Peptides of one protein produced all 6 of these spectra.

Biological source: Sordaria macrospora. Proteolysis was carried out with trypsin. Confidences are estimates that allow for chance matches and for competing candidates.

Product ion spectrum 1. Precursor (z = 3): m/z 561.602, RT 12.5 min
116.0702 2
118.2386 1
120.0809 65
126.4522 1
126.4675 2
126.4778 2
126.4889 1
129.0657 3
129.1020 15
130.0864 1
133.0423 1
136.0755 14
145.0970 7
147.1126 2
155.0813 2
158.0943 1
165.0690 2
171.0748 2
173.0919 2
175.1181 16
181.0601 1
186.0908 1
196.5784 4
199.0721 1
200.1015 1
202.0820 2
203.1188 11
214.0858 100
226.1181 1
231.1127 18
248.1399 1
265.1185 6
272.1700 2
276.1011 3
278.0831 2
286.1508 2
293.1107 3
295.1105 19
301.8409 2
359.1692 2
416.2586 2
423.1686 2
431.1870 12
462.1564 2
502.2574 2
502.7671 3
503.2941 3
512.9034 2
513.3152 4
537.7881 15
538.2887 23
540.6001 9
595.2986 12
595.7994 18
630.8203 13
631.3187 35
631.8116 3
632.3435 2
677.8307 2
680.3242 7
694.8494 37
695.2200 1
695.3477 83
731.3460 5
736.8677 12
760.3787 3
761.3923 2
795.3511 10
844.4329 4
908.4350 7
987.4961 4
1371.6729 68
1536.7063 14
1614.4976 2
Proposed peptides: {"FM[+15.9949]QADASREQSLQR": "confident, 99%"}
Annotation: 120.0809 [F immonium]; 158.0943 [y1-NH3]; 175.1181 [y1]; 231.1127 [b2-CH4SO]; 286.1508 [y2-NH3]; 295.1105 [b2]; 359.1692 [b3-CH4SO]; 416.2586 [y3]; 423.1686 [b3]; 503.2941 [y4]; 537.7881 [y9^2]; 595.2986 [y10^2]; 630.8203 [y11^2]; 694.8494 [y12^2]; 1371.6729 [y12-NH3]

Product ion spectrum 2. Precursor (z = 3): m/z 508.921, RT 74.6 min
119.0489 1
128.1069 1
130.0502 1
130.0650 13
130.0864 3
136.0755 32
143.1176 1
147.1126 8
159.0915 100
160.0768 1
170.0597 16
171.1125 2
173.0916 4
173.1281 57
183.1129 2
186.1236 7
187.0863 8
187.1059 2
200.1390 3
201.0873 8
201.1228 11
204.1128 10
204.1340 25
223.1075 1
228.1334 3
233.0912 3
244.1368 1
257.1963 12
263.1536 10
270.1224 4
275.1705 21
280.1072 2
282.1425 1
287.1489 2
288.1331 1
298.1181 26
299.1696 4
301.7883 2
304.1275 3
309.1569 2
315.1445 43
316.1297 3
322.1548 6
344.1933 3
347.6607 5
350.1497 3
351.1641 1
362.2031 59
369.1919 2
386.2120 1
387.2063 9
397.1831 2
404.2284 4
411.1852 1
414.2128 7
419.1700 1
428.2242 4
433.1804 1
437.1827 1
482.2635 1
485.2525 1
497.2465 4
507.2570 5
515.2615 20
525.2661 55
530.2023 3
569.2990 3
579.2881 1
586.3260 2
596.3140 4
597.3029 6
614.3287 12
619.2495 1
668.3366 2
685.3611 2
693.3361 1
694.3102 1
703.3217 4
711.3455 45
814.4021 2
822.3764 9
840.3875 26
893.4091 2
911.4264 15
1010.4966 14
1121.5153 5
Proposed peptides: {"SLWQVAEWYSAGK": "confident, 99%"}
Annotation: 130.0864 [y1-NH3]; 136.0755 [Y immonium]; 143.1176 [internal VA-CO]; 147.1126 [y1]; 159.0915 [W immonium]; 171.1125 [internal VA]; 173.0916 [y4-NH3^2]; 173.1281 [a2]; 183.1129 [b2-H2O]; 186.1236 [y2-H2O]; 187.1059 [y2-NH3]; 200.1390 [internal QV-CO]; 201.0873 [internal AE]; 201.1228 [b2]; 204.1340 [y2]; 228.1334 [internal QV]; 275.1705 [y3]; 287.1489 [internal WQ-CO]; 288.1331 [internal EW-CO]; 298.1181 [internal EW-H2O]; 299.1696 [internal QVA]; 315.1445 [internal WQ]; 316.1297 [internal EW]; 322.1548 [internal WY-CO]; 344.1933 [y4-H2O]; 347.6607 [y6-NH3^2]; 350.1497 [internal WY]; 362.2031 [y4]; 369.1919 [b3-H2O]; 387.2063 [b3]; 414.2128 [internal WQV]; 419.1700 [internal WYS-H2O]; 437.1827 [internal WYS]; 485.2525 [internal WQVA]; 497.2465 [b4-H2O]; 507.2570 [y5-H2O]; 515.2615 [b4]; 525.2661 [y5]; 596.3140 [b5-H2O]; 597.3029 [b5-NH3]; 614.3287 [b5]; 668.3366 [b6-NH3]; 685.3611 [b6]; 693.3361 [y6-H2O]; 694.3102 [y6-NH3]; 711.3455 [y6]; 814.4021 [b7]; 822.3764 [y7-H2O]; 840.3875 [y7]; 893.4091 [y8-H2O]; 911.4264 [y8]; 1010.4966 [y9]; 1121.5153 [y10-NH3]

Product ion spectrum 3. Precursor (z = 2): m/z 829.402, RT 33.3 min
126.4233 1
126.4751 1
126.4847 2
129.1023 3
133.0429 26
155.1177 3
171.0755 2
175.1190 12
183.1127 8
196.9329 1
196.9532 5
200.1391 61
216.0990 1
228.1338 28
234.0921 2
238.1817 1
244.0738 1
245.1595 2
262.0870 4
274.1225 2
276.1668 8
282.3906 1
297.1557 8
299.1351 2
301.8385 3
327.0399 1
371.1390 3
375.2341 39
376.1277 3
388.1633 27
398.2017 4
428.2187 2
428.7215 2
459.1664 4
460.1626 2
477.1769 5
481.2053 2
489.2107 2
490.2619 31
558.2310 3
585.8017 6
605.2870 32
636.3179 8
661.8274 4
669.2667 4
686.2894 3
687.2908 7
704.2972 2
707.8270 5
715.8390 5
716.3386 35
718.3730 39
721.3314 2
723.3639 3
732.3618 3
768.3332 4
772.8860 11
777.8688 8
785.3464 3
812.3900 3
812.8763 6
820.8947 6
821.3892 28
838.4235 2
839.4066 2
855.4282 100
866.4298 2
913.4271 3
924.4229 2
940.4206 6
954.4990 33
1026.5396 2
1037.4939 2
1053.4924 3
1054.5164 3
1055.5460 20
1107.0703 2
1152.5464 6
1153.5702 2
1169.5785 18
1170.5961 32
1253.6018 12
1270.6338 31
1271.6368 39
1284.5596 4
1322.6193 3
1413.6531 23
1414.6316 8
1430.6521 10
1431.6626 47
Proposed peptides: {"NLC[+57.0215]TNTVHIDDVTR": "confident, 99%"}
Annotation: 133.0429 [C(cam) immonium]; 175.1190 [y1]; 200.1391 [a2]; 216.0990 [internal TN]; 228.1338 [b2]; 234.0921 [internal C[+57.0215]T-CO]; 244.0738 [internal C[+57.0215]T-H2O]; 262.0870 [internal C[+57.0215]T]; 274.1225 [internal LC[+57.0215]]; 276.1668 [y2]; 371.1390 [b3-NH3]; 375.2341 [y3]; 376.1277 [internal C[+57.0215]TN]; 388.1633 [b3]; 428.2187 [y7^2]; 477.1769 [internal C[+57.0215]TNT]; 481.2053 [internal HIDD]; 489.2107 [b4]; 490.2619 [y4]; 605.2870 [y5]; 686.2894 [b6-H2O]; 704.2972 [b6]; 715.8390 [y12^2]; 718.3730 [y6]; 820.8947 [parent-NH3^2]; 855.4282 [y7]; 940.4206 [b8]; 954.4990 [y8]; 1055.5460 [y9]; 1169.5785 [y10]; 1253.6018 [y11-NH3]; 1270.6338 [y11]; 1271.6368 [y11+i]; 1413.6531 [y12-NH3]; 1430.6521 [y12]

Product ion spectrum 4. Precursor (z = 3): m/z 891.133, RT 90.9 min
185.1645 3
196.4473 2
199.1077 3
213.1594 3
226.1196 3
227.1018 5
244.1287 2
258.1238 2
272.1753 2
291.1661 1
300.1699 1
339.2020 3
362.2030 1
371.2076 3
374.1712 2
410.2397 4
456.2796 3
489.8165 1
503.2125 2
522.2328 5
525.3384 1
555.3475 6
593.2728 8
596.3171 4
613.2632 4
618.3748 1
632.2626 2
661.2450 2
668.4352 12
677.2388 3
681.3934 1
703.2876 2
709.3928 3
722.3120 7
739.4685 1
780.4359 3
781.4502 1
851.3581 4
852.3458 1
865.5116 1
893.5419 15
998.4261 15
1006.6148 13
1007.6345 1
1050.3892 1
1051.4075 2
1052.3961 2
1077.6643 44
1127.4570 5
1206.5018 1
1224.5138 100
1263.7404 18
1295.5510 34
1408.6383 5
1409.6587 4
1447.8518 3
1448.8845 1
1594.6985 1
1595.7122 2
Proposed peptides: {"IVDKVLPQLAWLAPEFEEAC[+57.0215]AGSK": "confident, 99%"}
Annotation: 185.1645 [a2]; 199.1077 [internal PE-CO]; 213.1594 [b2]; 226.1196 [internal PQ]; 227.1018 [internal PE]; 244.1287 [internal DK]; 258.1238 [internal AW]; 272.1753 [internal WL-CO]; 291.1661 [y3]; 300.1699 [internal WL]; 339.2020 [internal LPQ]; 362.2030 [y4]; 371.2076 [internal LAW]; 374.1712 [internal PEF]; 410.2397 [internal PQLA]; 456.2796 [b4]; 503.2125 [internal PEFE]; 522.2328 [y5]; 555.3475 [b5]; 593.2728 [y6]; 596.3171 [internal PQLAW]; 668.4352 [b6]; 703.2876 [internal PEFEEA]; 722.3120 [y7]; 851.3581 [y8]; 893.5419 [b8]; 998.4261 [y9]; 1006.6148 [b9]; 1077.6643 [b10]; 1127.4570 [y10]; 1206.5018 [y11-H2O]; 1224.5138 [y11]; 1263.7404 [b11]; 1295.5510 [y12]; 1408.6383 [y13]; 1447.8518 [b13]; 1594.6985 [y14]; 1595.7122 [y14+i]

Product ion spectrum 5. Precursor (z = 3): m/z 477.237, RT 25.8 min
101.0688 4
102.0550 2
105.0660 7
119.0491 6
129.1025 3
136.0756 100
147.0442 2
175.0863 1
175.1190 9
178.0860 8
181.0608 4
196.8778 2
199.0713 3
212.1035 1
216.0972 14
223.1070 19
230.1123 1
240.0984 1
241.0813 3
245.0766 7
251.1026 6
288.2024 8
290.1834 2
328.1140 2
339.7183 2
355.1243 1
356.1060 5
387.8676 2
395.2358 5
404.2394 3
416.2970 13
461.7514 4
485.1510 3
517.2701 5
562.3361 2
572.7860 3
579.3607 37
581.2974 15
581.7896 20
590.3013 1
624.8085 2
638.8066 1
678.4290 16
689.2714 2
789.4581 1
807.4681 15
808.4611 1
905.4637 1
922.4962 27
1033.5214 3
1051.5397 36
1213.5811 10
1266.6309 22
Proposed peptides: {"YSQEDEVYKLR": "confident, 99%"}
Annotation: 102.0550 [E immonium]; 136.0756 [Y immonium]; 175.1190 [y1]; 216.0972 [internal SQ]; 223.1070 [a2]; 245.0766 [internal ED]; 251.1026 [b2]; 288.2024 [y2]; 290.1834 [y4^2]; 339.7183 [y5^2]; 395.2358 [y6-H2O^2]; 404.2394 [y6^2]; 416.2970 [y3]; 461.7514 [y7^2]; 517.2701 [y8-H2O^2]; 562.3361 [y4-NH3]; 579.3607 [y4]; 581.2974 [y9-H2O^2]; 581.7896 [y9-NH3^2]; 590.3013 [y9^2]; 624.8085 [y10-H2O^2]; 678.4290 [y5]; 789.4581 [y6-H2O]; 807.4681 [y6]; 905.4637 [y7-NH3]; 922.4962 [y7]; 1033.5214 [y8-H2O]; 1051.5397 [y8]; 1266.6309 [y10]

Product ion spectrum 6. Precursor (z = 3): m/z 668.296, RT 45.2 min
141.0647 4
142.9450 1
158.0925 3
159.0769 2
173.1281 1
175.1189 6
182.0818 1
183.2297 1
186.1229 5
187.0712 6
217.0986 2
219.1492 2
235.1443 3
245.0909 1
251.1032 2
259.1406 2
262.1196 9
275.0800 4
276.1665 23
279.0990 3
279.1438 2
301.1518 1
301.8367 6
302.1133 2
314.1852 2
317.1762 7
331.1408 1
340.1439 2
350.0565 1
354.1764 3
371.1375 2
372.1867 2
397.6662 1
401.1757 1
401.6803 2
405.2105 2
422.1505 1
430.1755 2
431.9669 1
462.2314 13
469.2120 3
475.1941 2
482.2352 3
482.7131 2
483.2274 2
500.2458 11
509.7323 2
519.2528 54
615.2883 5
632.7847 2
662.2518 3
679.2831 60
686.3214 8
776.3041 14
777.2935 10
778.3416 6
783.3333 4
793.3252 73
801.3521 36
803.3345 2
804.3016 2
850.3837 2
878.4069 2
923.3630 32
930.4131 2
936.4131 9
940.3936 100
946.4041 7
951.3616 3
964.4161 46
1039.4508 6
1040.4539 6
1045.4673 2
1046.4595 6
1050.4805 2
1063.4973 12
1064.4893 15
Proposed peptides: {"ADGKQWDYVFNC[+57.0215]GGETR": "confident, 99%"}
Annotation: 158.0925 [y1-NH3]; 159.0769 [a2]; 175.1189 [y1]; 186.1229 [internal GK]; 187.0712 [b2]; 251.1032 [internal DY-CO]; 259.1406 [y2-NH3]; 262.1196 [internal FN]; 275.0800 [internal NC[+57.0215]]; 276.1665 [y2]; 279.0990 [internal DY]; 301.1518 [internal DGK]; 302.1133 [internal WD]; 331.1408 [y6-H2O^2]; 340.1439 [y6^2]; 354.1764 [b4-H2O]; 372.1867 [b4]; 401.1757 [b7^2]; 405.2105 [y3]; 422.1505 [internal FNC[+57.0215]]; 462.2314 [y4]; 482.2352 [b5-H2O]; 482.7131 [b8^2]; 500.2458 [b5]; 519.2528 [y5]; 662.2518 [y6-NH3]; 679.2831 [y6]; 686.3214 [b6]; 776.3041 [y7-NH3]; 783.3333 [b7-H2O]; 793.3252 [y7]; 801.3521 [b7]; 923.3630 [y8-NH3]; 940.3936 [y8]; 946.4041 [b8-H2O]; 964.4161 [b8]; 1039.4508 [y9]; 1040.4539 [y9+i]; 1045.4673 [b9-H2O]; 1046.4595 [b9-NH3]

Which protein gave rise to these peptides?
NAD-dependent epimerase/dehydratase domain-containing protein (SMACR_05176, A0A8S8ZSL4).

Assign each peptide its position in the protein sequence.
IVDKVLPQLAWLAPEFEEACAGSK (35-58), FMQADASREQSLQR (59-72), ADGKQWDYVFNCGGETR (77-93), YSQEDEVYKLR (94-104), NLCTNTVHIDDVTR (212-225), SLWQVAEWYSAGK (226-238).

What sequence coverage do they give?
Residue count: 93 covered of 375 total (25%).